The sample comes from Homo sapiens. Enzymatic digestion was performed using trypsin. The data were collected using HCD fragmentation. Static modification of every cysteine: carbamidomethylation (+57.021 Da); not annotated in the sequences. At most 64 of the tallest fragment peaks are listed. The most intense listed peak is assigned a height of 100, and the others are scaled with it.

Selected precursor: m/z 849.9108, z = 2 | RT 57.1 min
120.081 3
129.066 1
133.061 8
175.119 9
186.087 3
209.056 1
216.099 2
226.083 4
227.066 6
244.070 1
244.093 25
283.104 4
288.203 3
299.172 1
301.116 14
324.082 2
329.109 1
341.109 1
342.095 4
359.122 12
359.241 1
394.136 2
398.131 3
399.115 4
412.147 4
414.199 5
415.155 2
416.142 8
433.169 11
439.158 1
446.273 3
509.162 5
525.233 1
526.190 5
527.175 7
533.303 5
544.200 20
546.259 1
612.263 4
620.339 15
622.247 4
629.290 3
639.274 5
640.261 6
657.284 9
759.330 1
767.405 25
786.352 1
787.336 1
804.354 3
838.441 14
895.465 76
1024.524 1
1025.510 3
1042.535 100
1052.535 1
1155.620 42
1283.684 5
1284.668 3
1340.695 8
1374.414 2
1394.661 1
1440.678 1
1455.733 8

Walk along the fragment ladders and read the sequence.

The precursor at m/z 849.9108, charge 2+, has a neutral mass of 1697.807 Da.

y series | from C-terminus | start H2O + H+ (19.018):
y1 175.119: +156.101 = R
y2 288.203: +113.084 = L/I
y3 359.241: +71.038 = A
y4 446.273: +87.032 = S
y5 533.303: +87.030 = S
y6 620.339: +87.036 = S
y7 767.405: +147.066 = F
y8 838.441: +71.036 = A
y9 895.465: +57.024 = G
y10 1042.535: +147.070 = F
y11 1155.620: +113.085 = L/I
y12 1283.684: +128.064 = Q
y13 1340.695: +57.011 = G
y14 1455.733: +115.038 = D
Taking the last y ion from MH+ leaves 243.08 = a gap that fits D + Q, or E + N, or G + W (order open)

Beginning at a proton (1.007), read the b ions from the N-terminus:
b2 244.093: +243.086 = a gap that fits D + Q, or E + N, or G + W (order open)
b3 359.122: +115.029 = D
b4 416.142: +57.020 = G
b5 544.200: +128.058 = Q
b6 657.284: +113.084 = L/I
b7 804.354: +147.070 = F

Combined: {243.086}DGQLFGAFSSSALR. These steps give only the mass of each gap. Mass does not tell L from I, so L stands for either.

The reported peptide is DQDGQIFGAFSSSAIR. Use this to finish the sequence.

The gap of 243.086 is DQ, calculated 243.086.
The whole peptide comes to 1697.801 Da, against 1697.807 measured.

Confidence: 98%
Annotated peaks:
- 120.081: imm(F)
- 129.066: int(GA)
- 175.119: y1
- 186.087: int(GQ)
- 216.099: a2
- 226.083: b2-H2O
- 227.066: b2-NH3
- 244.093: b2
- 288.203: y2
- 299.172: int(GQI)
- 301.116: int(QDG)
- 341.109: b3-H2O
- 342.095: b3-NH3
- 359.122: b3
- 359.241: y3
- 398.131: b4-H2O
- 399.115: b4-NH3
- 414.199: int(DGQI)
- 416.142: b4
- 446.273: y4
- 526.190: b5-H2O
- 527.175: b5-NH3
- 533.303: y5
- 544.200: b5
- 620.339: y6
- 629.290: a6
- 639.274: b6-H2O
- 640.261: b6-NH3
- 657.284: b6
- 767.405: y7
- 786.352: b7-H2O
- 787.336: b7-NH3
- 804.354: b7
- 838.441: y8
- 895.465: y9
- 1024.524: y10-H2O
- 1025.510: y10-NH3
- 1042.535: y10
- 1155.620: y11
- 1283.684: y12
- 1340.695: y13
- 1455.733: y14